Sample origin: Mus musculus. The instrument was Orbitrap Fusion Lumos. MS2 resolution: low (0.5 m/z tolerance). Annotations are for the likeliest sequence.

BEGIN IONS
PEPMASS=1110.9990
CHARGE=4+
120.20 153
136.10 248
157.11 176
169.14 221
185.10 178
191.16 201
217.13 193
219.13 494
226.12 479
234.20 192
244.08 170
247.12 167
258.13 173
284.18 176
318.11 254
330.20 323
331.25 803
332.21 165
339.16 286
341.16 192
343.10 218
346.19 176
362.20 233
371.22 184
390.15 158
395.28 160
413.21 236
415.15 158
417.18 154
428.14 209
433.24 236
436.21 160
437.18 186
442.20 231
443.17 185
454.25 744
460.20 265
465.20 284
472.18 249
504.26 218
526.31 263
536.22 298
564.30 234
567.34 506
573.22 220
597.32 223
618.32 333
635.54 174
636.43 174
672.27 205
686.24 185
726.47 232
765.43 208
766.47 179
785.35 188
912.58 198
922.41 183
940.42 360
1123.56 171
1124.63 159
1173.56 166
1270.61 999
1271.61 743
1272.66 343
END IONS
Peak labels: no assignments
First choice: no reliable match
Measured neutral mass: 4439.967 Da